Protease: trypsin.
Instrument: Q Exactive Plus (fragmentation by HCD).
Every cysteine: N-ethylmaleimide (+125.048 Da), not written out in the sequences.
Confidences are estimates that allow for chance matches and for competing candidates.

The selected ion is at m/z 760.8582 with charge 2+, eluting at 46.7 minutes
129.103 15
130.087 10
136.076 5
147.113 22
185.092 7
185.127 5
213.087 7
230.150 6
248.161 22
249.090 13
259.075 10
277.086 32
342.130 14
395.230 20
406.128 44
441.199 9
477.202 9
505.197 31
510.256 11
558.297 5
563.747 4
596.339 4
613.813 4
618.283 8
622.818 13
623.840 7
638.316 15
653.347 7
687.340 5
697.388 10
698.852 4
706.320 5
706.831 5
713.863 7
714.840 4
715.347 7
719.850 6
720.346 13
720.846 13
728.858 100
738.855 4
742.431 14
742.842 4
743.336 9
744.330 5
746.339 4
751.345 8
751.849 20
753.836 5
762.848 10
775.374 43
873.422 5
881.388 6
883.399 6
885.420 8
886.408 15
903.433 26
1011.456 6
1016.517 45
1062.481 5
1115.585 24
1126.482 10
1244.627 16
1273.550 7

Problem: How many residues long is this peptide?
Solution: A total of 12 residues.

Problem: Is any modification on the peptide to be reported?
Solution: Reportable modification: yes; oxidation on M1 and deamidation on Q2.

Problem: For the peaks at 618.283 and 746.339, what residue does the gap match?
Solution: The gap is 128.056, which matches glutamine (Q), residue mass 128.059.

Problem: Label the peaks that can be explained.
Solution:
y1-18: 129.103
y1-17: 130.087
y1: 147.113
b2-64: 213.087
y2-18: 230.150
y2: 248.161
a2: 249.090
b2-18: 259.075
b2: 277.086
b3-64: 342.130
y3: 395.230
b3: 406.128
b4-64: 441.199
a4: 477.202
b4: 505.197
y4: 510.256
y9^2: 558.297
b9^2: 563.747
y10-18^2: 613.813
b5: 618.283
y10^2: 622.818
y5: 638.316
y11^2: 687.340
precursor-64^2: 728.858
b6: 746.339
precursor-18^2: 751.849
y6: 775.374
b7: 883.399
y7-18: 885.420
y7-17: 886.408
y7: 903.433
b8: 1011.456
y8: 1016.517
b9-64: 1062.481
y9: 1115.585
b9: 1126.482
y10: 1244.627
b10: 1273.550

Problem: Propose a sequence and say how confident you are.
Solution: M[+15.9949]Q[+0.9840]EVLQHQDFTK
Match probability: 99%
Close rivals: n/a

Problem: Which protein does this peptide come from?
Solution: AT21416p (Past1, Q8T8W3), residues 362 to 373.

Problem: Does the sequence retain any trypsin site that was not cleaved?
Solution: Missed cleavages: none.